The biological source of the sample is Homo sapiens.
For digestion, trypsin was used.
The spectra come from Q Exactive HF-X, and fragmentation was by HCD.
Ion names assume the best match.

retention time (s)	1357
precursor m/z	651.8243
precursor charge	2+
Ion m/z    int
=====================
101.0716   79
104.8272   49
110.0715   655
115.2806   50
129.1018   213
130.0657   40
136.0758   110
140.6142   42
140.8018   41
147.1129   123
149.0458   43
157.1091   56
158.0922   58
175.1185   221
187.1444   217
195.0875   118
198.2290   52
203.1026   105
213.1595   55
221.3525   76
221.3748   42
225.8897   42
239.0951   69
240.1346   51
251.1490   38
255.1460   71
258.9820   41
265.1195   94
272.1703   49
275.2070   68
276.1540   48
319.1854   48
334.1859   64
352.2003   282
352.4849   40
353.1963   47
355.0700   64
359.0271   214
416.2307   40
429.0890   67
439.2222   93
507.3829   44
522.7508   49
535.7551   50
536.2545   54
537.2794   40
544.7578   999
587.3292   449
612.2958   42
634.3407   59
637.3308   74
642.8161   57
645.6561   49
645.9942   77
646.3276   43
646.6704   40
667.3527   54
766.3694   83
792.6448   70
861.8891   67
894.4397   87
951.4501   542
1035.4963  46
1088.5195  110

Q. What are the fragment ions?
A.
y1 +R: 175.1185
y2 +P: 272.1703
y5 +TYT: 637.3308
y6 +E: 766.3694
y7 +Q: 894.4397
y8 +G: 951.4501
y9 +H: 1088.5195
y9++: 544.7578
b3 +TLH: 352.2003
b5 +GQ: 537.2794
y1-H2O: 157.1091
y1-NH3: 158.0922
y2-NH3: 255.1460
y9-H2O++: 535.7551
y9-NH3++: 536.2545
b3-H2O: 334.1859
a2: 187.1444
p-H2O++: 642.8161
internal HG: 195.0875
internal LH: 251.1490
internal TY: 265.1195
imm(Q): 101.0716
imm(H): 110.0715
imm(Y): 136.0758

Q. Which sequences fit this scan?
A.
1) TLHGQETYTPR - 99%

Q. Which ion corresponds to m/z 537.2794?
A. m/z 537.2794 is b5: the first 5 residues (TLHGQ), charge 1+.

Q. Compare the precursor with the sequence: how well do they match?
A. The mass error is -1.8 ppm, as the calculated m/z is 651.8255.

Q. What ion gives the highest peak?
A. The identity of the m/z 544.7578 peak is y9++: the last 9 residues (HGQETYTPR), charge 2+.

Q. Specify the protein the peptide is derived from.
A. Protein misato homolog 1 (MSTO1, Q9BUK6), residues 56 to 66.